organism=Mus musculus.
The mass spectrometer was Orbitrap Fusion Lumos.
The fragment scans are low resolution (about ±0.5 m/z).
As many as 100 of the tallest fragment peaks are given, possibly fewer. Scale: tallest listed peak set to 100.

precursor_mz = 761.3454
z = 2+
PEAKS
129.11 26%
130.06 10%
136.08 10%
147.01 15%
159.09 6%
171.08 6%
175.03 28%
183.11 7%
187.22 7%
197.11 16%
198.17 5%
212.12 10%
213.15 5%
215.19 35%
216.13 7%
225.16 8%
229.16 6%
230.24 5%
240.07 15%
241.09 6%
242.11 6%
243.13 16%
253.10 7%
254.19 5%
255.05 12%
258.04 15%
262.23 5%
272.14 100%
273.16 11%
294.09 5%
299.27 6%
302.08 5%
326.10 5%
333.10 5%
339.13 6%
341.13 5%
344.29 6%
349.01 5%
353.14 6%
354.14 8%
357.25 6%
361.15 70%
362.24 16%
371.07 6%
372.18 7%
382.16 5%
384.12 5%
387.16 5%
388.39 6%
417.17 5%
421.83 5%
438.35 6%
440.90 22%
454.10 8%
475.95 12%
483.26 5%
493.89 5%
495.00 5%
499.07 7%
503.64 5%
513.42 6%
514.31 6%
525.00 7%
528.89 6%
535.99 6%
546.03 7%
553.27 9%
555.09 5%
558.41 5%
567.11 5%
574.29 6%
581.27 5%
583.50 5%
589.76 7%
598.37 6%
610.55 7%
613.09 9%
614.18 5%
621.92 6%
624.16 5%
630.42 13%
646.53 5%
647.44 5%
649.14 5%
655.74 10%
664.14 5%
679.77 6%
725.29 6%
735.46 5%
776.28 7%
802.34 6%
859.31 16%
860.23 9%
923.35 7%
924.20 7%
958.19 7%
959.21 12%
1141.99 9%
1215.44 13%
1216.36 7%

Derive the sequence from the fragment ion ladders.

In neutral form, the 2+ precursor at m/z 761.3454 has a mass of 1520.676 Da.

y-ion ladder, read starting at the C-terminus, from H2O plus a proton (19.018):
y1 175.03: +156.01 = R
y2 361.15: +186.12 = W
y3 475.95: +114.80 = D
y4 613.09: +137.14 = H
y5 776.28: +163.19 = Y
y6 923.35: +147.07 = a gap consistent with F, or M(+15.99)
Delta (MH+ - last y): 598.33 = a stretch that the mass alone does not identify

The b ions, taken from the N-terminus, build up from a proton (1.007):
b2 243.13: +242.12 = a gap, perhaps E + L/I, or K/Q + N
b3 372.18: +129.05 = E

The complement of y 923.35 lies 227.16 from b 372.18: a gap, perhaps A + R, or K/Q + V, or L/I + N

Combined: [242.12 Da]E[227.16 Da][147.07 Da]YHDWR. These steps give only the mass of each gap.

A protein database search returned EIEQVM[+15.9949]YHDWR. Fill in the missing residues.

EI accounts for the 242.12 gap (calc. 242.127).
QV accounts for the 227.16 gap (calc. 227.127).
M[+15.9949] accounts for the 147.07 gap (calc. 147.035).
Its calculated mass is 1520.672 Da, and the precursor gives 1520.676.

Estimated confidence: near certain, 99%
What each peak is:
- immonium Y, 136.08
- immonium W, 159.09
- y1, 175.03
- a2, 215.19
- b2-H2O, 225.16
- b2, 243.13
- b3-H2O, 354.14
- y2, 361.15
- y2 M+1, 362.24
- b3, 372.18
- y3, 475.95
- b4-NH3, 483.26
- y4, 613.09
- y5, 776.28
- y6, 923.35